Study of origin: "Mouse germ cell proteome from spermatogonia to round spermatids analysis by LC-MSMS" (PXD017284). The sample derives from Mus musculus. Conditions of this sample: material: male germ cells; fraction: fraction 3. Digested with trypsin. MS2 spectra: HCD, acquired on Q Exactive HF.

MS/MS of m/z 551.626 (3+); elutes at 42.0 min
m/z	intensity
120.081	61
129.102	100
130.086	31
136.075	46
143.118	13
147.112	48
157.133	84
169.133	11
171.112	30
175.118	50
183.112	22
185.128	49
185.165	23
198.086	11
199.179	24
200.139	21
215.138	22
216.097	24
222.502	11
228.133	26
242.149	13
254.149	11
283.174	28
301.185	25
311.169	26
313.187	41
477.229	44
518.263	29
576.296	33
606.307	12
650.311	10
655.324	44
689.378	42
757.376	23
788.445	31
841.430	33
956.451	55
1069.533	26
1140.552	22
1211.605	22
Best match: LGGTIAAIN[+0.9840]SVHQNTR [0.99]
Monoisotopic mass: 1651.8642 Da; Backbone bonds with an ion: 9 of 15; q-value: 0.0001; Protein match: Glycosyltransferase 8 domain-containing protein 1 (Glt8d1, Q6NSU3); Protein positions: 77-92; Protein's organism: Mus musculus; Observed mass: 1651.856 Da; Residues whose order the peaks leave open: L1-G2, T4-I5, S10-V11, Q13-T15
Annotated peaks:
956.45: y8
175.12: y1
655.32: y5
841.43: y7
171.11: b2
518.26: y4
311.17: b4-H2O
1069.53: y9
228.13: b3
216.10: int GGT
1211.61: y11
200.14: a3
143.12: a2
606.31: y11(2+)
198.09: int GGT-H2O